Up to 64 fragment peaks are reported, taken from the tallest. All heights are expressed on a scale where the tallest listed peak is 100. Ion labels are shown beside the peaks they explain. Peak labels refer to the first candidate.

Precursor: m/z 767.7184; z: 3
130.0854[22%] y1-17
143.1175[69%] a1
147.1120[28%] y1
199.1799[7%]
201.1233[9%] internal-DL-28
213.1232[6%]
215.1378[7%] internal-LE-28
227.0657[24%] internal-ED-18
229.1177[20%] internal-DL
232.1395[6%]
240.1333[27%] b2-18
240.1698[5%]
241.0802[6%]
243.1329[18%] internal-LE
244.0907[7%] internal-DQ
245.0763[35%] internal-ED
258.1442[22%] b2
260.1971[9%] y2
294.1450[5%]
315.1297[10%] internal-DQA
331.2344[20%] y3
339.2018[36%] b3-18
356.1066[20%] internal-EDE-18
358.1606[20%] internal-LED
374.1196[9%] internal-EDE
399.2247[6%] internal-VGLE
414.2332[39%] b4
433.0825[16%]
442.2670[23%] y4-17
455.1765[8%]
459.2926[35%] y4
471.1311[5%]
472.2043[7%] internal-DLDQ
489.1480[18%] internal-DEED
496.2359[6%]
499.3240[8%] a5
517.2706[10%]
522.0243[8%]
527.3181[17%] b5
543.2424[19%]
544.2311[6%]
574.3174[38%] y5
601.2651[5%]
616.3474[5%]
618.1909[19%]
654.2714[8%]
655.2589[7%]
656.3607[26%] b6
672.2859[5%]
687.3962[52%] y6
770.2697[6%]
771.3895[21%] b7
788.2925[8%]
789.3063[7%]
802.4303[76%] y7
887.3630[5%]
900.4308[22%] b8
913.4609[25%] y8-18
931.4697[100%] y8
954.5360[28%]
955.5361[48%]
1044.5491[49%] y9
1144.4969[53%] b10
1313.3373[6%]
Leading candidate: (cam)-LSVGLEDEEDLLEDLDQALK (moderate, 75%)
Neutral mass: 2300.133 Da

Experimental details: Sampled organism(s): Homo sapiens. The study maps O-glucosylation of EGF repeats on fibrillin-1, fibrillin-2 and LTBP1 by the O-glucosyltransferases POGLUT2 and POGLUT3. Endogenous FBN1 immunoprecipitated from primary dermal fibroblast medium and recombinant protein fragments expressed in wild-type or POGLUT2/3 double-knockout HEK293T cells were digested and analysed by LC-MS/MS to find and quantify modified peptides. The sample: strain: HEK293T; material: recombinant protein purified from conditioned medium; genotype: wild type; protein: FBN1 N-terminal fragment. The protease here was trypsin. How were the spectra acquired? On Q Exactive, using HCD.